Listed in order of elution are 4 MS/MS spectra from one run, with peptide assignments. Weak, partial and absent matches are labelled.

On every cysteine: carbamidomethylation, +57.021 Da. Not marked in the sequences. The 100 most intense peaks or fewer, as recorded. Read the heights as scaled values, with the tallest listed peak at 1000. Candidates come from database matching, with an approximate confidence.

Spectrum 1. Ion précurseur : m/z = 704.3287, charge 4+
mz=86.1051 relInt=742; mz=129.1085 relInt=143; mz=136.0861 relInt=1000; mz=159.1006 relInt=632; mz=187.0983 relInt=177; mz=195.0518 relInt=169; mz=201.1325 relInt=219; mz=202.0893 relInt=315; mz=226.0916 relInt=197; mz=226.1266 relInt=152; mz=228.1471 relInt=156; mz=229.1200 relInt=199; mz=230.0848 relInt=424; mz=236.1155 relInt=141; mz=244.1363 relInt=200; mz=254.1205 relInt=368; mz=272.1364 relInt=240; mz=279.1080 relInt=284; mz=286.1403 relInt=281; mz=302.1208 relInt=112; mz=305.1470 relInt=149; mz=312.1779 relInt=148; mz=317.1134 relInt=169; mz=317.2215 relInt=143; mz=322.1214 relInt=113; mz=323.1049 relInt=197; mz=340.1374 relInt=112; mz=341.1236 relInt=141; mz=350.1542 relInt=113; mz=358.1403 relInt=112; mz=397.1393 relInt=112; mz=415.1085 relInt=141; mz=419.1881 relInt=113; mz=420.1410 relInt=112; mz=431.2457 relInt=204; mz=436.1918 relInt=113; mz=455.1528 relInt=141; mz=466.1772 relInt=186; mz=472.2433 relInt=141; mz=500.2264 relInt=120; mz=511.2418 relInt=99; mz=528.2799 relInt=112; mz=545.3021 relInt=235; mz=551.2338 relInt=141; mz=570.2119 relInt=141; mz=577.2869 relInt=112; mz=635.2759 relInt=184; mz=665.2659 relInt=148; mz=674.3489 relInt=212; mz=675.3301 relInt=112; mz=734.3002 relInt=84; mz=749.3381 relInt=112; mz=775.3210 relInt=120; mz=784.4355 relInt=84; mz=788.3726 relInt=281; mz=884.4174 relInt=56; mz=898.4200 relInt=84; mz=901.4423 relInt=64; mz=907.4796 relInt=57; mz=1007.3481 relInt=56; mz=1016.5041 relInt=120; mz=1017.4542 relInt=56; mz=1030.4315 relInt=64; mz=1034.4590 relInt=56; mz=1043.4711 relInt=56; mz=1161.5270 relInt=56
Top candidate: DNSPSSISNYWLDGVYDINENNGIK
Confidence: low, 60%
Assignments: b3 at 317.1134 | y3 at 317.2215 | b4-NH3 at 397.1393 | y5-NH3 at 528.2799 | y5 at 545.3021 | b6-H2O at 570.2119 | y6 at 674.3489 | y9 at 1016.5041

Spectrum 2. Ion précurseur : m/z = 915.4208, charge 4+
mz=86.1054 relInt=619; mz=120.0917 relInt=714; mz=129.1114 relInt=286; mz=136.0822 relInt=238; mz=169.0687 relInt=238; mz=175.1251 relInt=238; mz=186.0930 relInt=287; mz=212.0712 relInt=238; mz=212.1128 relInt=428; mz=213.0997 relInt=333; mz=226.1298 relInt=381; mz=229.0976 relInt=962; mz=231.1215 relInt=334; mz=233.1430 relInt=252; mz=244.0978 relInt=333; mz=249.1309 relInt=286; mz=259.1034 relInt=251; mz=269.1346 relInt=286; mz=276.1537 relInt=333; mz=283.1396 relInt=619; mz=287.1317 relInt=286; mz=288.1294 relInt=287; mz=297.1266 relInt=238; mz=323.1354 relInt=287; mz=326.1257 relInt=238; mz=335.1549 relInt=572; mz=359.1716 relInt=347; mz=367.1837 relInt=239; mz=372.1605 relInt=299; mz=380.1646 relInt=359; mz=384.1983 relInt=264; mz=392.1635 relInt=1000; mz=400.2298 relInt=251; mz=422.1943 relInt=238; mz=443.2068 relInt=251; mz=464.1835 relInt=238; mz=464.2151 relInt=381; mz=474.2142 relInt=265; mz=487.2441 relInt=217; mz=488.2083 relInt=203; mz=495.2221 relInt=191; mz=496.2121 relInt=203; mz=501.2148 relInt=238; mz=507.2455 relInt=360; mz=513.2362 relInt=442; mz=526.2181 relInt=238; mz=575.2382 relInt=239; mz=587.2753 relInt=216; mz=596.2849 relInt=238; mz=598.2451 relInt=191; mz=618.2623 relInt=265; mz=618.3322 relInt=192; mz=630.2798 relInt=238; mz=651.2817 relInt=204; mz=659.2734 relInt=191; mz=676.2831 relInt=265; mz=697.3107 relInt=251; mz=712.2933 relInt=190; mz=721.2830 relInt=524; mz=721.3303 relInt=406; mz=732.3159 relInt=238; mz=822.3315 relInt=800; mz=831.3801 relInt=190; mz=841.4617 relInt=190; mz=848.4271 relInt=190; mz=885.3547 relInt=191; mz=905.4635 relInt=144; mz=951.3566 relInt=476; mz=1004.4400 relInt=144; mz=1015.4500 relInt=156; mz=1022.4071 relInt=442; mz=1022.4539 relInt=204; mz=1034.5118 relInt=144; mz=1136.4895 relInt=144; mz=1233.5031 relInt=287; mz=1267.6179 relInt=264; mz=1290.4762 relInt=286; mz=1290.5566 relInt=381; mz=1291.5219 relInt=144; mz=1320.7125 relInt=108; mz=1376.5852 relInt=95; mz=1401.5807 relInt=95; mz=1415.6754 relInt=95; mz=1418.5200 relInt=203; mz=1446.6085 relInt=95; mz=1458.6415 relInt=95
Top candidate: NNYILMVEGGIPQGTEYFLTQGPNAETGAEECR
Confidence: fairly high, 90%
Assignments: b2-NH3 at 212.0712 | b2 at 229.0976 | internal-EGG at 244.0978 | y4^2 at 297.1266 | y2 at 335.1549 | b3 at 392.1635 | y3 at 464.1835 | b4-H2O at 487.2441 | b4-NH3 at 488.2083 | internal-PQGTE at 513.2362 | y4-H2O at 575.2382 | b5 at 618.3322 | y6 at 721.2830 | y7 at 822.3315 | b7 at 848.4271 | y9-H2O at 1004.4400 | y9 at 1022.4071 | b9 at 1034.5118 | y10 at 1136.4895 | y11 at 1233.5031 | y12 at 1290.5566 | y13-NH3 at 1401.5807

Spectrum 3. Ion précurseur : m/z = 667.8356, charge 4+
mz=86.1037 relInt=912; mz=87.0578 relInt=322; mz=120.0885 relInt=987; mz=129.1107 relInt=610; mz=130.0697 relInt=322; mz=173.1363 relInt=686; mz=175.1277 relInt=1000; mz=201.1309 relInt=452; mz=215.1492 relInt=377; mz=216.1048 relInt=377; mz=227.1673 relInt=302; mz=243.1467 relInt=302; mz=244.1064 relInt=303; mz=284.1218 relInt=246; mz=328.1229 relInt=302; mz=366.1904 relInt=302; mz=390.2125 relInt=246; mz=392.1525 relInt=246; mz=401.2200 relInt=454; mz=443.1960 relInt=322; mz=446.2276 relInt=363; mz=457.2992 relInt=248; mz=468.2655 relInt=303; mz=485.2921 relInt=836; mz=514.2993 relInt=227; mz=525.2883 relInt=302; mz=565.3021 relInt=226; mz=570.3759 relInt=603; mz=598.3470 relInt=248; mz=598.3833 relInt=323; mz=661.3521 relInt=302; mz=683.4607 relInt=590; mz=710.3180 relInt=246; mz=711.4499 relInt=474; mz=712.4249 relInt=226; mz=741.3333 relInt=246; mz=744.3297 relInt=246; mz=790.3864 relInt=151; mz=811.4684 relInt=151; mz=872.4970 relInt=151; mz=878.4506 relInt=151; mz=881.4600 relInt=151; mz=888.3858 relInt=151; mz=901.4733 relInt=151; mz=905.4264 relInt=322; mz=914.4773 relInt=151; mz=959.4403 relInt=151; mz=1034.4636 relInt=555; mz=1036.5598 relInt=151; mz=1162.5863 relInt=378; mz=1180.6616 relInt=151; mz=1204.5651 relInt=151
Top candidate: SLELFAETMGSLNLKEDEFLPER
Confidence: fairly high, 90%
Assignments: y3 at 401.2200 | y4 at 514.2993 | b6 at 661.3521 | b7 at 790.3864 | y7 at 905.4264 | y8 at 1034.4636 | y9 at 1162.5863

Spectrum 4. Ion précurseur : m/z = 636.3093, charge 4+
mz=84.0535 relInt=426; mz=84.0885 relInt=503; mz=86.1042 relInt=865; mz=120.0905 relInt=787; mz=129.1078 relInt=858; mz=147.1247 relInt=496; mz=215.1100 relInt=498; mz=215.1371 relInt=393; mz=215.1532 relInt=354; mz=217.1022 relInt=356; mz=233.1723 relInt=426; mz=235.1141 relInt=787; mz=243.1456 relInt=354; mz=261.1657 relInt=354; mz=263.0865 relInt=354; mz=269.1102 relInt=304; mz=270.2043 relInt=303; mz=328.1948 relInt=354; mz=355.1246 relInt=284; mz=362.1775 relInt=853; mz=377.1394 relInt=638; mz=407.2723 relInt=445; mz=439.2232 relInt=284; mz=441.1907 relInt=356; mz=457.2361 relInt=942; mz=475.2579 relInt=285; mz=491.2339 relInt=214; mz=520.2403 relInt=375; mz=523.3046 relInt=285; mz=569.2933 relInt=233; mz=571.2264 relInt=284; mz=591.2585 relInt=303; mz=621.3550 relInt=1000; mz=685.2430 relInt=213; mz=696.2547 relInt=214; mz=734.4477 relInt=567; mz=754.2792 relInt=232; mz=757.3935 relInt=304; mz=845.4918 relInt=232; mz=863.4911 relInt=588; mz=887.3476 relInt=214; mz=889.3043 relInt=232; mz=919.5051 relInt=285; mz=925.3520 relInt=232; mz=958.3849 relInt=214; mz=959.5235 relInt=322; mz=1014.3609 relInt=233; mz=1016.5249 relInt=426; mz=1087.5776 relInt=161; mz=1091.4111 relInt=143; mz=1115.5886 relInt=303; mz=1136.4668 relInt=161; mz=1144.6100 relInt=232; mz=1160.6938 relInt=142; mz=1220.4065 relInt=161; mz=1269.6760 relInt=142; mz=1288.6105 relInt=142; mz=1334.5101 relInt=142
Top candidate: FNDM[Oxidation]AGNEEAKEEVVEIVDFLK
Confidence: low, 60%
Assignments: b3 at 377.1394 | y3 at 407.2723 | y5 at 621.3550 | y6 at 734.4477 | y7-H2O at 845.4918 | y7 at 863.4911 | b12-H2O at 1334.5101

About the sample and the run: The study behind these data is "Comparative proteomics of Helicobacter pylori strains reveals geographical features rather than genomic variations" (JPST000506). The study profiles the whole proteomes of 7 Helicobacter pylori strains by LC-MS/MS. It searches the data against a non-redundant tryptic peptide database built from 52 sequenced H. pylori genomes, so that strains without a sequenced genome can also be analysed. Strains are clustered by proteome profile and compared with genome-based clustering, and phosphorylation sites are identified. Sample details: organism: Helicobacter pylori. Digestion: trypsin.